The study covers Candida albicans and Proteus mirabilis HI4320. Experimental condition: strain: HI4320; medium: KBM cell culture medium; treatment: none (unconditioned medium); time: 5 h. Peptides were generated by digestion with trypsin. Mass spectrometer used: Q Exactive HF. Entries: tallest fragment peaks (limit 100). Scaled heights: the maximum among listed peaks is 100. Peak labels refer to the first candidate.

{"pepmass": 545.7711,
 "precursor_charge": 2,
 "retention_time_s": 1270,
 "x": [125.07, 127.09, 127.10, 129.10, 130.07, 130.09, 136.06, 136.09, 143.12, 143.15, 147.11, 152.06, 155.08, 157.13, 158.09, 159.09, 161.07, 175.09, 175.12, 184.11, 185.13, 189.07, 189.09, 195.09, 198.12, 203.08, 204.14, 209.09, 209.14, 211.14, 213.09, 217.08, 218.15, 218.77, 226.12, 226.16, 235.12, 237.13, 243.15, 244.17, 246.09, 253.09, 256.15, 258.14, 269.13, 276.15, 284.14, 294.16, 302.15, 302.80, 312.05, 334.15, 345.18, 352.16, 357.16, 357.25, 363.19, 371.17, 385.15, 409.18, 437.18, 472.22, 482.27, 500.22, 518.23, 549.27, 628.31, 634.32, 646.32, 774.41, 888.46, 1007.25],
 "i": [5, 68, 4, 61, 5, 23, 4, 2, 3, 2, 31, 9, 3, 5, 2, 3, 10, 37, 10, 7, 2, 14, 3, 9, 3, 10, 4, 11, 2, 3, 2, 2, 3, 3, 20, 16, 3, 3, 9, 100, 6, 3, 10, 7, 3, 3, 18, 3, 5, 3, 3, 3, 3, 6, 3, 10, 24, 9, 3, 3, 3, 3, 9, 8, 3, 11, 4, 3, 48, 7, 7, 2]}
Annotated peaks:
  147.11 y1 +K
  276.15 y2 +E
  363.19 y3 +S
  549.27 y4 +W
  646.32 y5 +P
  774.41 y6 +K
  888.46 y7 +N
  203.08 b2 +AM
  129.10 y1-H2O
  130.09 y1-NH3
  258.14 y2-H2O
  345.18 y3-H2O
  628.31 y5-H2O
  175.09 a2
  371.17 int. PWS
  500.22 int. PWSE
  159.09 imm. W
Candidates, best first:
#1 AMNKPWSEK: 99%
Chemical formula: C48H75N13O14S; Monoisotopic mass: 1089.5277 Da; Bonds covered: 7 of 8; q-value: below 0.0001; Protein match: RNA polymerase sigma factor RpoD (rpoD, B4EW60); Residues: 326-334; Species: Proteus mirabilis